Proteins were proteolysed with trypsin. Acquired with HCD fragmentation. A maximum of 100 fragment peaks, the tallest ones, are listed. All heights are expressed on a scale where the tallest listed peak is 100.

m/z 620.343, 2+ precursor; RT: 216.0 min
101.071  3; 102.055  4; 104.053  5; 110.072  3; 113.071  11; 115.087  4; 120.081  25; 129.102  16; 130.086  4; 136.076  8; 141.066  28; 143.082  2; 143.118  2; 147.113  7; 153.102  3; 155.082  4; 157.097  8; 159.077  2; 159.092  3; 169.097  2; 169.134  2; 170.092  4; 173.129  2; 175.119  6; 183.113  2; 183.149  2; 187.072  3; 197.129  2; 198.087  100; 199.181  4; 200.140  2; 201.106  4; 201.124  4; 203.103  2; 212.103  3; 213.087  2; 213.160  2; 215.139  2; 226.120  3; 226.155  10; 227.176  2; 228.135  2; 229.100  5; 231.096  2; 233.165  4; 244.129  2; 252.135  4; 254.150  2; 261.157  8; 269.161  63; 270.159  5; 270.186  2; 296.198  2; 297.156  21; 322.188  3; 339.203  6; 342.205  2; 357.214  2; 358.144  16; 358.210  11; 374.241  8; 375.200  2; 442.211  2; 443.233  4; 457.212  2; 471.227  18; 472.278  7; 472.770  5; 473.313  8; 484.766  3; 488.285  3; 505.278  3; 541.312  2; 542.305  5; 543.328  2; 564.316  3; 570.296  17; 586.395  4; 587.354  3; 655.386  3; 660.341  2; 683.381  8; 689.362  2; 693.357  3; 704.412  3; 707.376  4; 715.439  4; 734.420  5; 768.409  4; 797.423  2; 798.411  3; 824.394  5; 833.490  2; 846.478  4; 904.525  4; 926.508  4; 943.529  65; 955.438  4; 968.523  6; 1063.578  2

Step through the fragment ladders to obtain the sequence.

Given a precursor m/z of 620.343 and a charge of 2+, the neutral mass equals 1238.671 Da.

From the C-terminus, the y series, with water plus one proton (19.018) as its origin:
y1 147.113: +128.095 = K
y2 261.157: +114.044 = N
y3 374.241: +113.084 = L/I
y4 473.313: +99.072 = V
y5 586.395: +113.082 = L/I
y6 715.439: +129.044 = E
y7 846.478: +131.039 = M
y8 943.529: +97.051 = P
Mass difference, last y ion to MH+: 296.15 = a gap, not read here

The b series goes from the N-terminus, and its starting value is a proton (1.007):
b1 141.066: +140.059 = P with the terminal +43.01
b2 198.087: +57.021 = G
b3 297.156: +99.069 = V

The sequence assigned to this spectrum is (+43.01)-PGVPMEIVLNK, and its computed mass is 1238.669 Da. The steps do not tell L from I, so the letters chosen there are not shown by the ladders.

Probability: 0.99
Peak identities: 102.055 [imm(E)], 104.053 [imm(M)], 113.071 [a_1], 129.102 [y_1-H2O], 130.086 [y_1-NH3], 141.066 [b_1], 147.113 [y_1], 157.097 [internal-GV], 169.134 [internal-VP-CO], 170.092 [a_2], 197.129 [internal-VP], 198.087 [b_2], 200.140 [internal-LN-CO], 201.106 [internal-PM-CO], 213.160 [internal-IV], 228.135 [internal-LN], 229.100 [internal-PM], 244.129 [y_2-NH3], 254.150 [internal-GVP], 261.157 [y_2], 269.161 [a_3], 297.156 [b_3], 342.205 [internal-EIV], 357.214 [y_3-NH3], 358.144 [internal-PME], 374.241 [y_3], 457.212 [internal-VPME], 471.227 [internal-PMEI], 473.313 [y_4], 541.312 [y_10-H2O 2+], 570.296 [internal-PMEIV], 586.395 [y_5], 683.381 [internal-PMEIVL], 715.439 [y_6], 846.478 [y_7], 926.508 [y_8-NH3], 943.529 [y_8]